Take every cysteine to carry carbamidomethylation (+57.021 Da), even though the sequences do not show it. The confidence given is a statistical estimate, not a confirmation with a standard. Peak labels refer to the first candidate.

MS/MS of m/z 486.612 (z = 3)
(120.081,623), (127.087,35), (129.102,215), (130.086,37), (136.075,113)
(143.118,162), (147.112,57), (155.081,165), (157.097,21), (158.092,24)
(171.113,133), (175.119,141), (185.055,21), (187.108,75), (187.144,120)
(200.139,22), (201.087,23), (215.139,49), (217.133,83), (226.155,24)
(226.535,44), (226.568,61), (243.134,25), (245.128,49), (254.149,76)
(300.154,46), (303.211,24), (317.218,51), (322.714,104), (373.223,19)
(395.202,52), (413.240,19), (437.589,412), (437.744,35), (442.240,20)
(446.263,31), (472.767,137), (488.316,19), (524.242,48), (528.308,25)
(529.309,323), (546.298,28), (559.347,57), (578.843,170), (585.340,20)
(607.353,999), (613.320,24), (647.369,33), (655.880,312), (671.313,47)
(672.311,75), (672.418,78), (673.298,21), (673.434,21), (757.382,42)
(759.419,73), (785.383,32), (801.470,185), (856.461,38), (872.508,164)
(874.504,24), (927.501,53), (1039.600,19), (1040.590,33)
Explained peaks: 120.081 -> imm(F), 127.087 -> internal-PG-CO, 129.102 -> internal-GV-CO, 155.081 -> internal-PG, 157.097 -> internal-GV, 158.092 -> y1-NH3, 175.119 -> y1, 187.144 -> internal-TL-CO, 215.139 -> internal-TL, 217.133 -> a2, 245.128 -> b2, 254.149 -> internal-PGV, 322.714 -> y5++, 437.589 -> y12+++, 472.767 -> y8++, 488.316 -> y4, 529.309 -> y9++, 578.843 -> y10++, 585.340 -> b6, 607.353 -> y11++, 647.369 -> y12-NH3++, 655.880 -> y12++, 856.461 -> y7-NH3, 927.501 -> y8-NH3, 1039.600 -> y9-H2O, 1040.590 -> y9-NH3
Possible sequences:
#1 FPGVLANDRVTLR (confident, 99%)
Modified residues: none
Elemental formula: C65H108N20O18
Bonds covered: 9 of 12
Protein match: ATPase component of uncharacterized ABC-type transporter (Ferpe_0005, H9U9H5)
Organism: Fervidobacterium pennivorans
Neutral mass: 1456.814 Da
Residues whose order the peaks leave open: N7-D8, V10-L12
Looks chimeric with: VAELIEGLK, 2+, precursor 486.29. Ions: 147.112 -> y1, 171.113 -> b2, 300.154 -> b3, 317.218 -> y3, 413.240 -> b4, 446.263 -> y4, 559.347 -> y5, 801.470 -> y7, 872.508 -> y8

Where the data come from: Sample source (organism): Fervidobacterium pennivorans DSM 9078. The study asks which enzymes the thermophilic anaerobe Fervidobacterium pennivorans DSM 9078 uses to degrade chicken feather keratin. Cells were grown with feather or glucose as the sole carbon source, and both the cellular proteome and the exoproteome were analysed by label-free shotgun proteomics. Recorded for this sample: strain: DSM 9078; genome: CP003260. Proteins were subjected to digestion with trypsin. Acquisition was done on Orbitrap Exploris 480.